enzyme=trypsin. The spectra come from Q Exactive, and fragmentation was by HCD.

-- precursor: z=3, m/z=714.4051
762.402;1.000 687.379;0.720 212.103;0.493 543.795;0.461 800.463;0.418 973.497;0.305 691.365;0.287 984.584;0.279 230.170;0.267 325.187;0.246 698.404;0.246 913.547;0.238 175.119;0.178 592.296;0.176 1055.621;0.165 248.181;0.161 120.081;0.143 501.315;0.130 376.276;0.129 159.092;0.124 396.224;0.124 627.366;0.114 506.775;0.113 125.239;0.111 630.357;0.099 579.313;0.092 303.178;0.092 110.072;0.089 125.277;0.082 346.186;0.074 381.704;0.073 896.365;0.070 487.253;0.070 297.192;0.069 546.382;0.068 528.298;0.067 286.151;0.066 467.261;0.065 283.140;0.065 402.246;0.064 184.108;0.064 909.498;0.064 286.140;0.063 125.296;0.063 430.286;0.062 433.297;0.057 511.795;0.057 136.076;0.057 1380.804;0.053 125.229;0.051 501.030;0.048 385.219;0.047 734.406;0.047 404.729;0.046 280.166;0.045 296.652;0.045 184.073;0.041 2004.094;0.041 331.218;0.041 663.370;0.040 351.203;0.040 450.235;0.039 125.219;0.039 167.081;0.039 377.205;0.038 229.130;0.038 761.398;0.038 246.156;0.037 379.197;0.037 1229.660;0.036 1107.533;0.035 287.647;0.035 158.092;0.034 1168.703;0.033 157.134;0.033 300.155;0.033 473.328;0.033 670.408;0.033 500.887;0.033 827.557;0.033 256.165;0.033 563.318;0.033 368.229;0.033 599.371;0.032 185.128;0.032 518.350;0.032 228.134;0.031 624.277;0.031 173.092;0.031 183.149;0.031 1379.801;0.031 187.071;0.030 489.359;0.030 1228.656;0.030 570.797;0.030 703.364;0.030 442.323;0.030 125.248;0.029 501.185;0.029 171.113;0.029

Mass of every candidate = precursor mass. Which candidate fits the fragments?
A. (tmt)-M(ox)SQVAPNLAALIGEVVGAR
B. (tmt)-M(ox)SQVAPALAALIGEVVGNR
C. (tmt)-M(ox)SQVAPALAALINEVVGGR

Best fit: A
A count of matched b and y ions gives 19 for A, 7 for B and 6 for C.

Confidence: 0.99
Interpreted peaks:
- 175.119: y1
- 246.156: y2
- 303.178: y3
- 402.246: y4
- 501.315: y5
- 630.357: y6
- 687.379: y7
- 800.463: y8
- 913.547: y9
- 984.584: y10
- 1055.621: y11
- 1168.703: y12
- 1379.801: y14
- 377.205: b1
- 592.296: b3
- 691.365: b4
- 762.402: b5
- 973.497: b7
- 1228.656: b10
- 158.092: y1-NH3
- 229.130: y2-NH3
- 286.151: y3-NH3
- 385.219: y4-NH3
- 528.298: b3-CH4SO
- 627.366: b4-CH4SO
- 698.404: b5-CH4SO
- 909.498: b7-CH4SO
- 663.370: a4
- 734.406: a5
- 157.134: int LA-CO
- 171.113: int VA
- 184.108: int PN-CO
- 185.128: int LA
- 187.071: int GE
- 212.103: int PN
- 228.134: int QV
- 256.165: int LAA
- 283.140: int APN
- 286.140: int GEV
- 300.155: int IGE
- 325.187: int PNL
- 396.224: int QVAP
- 467.261: int PNLAA
- 230.170: tag ion
- 1229.660: b10 13C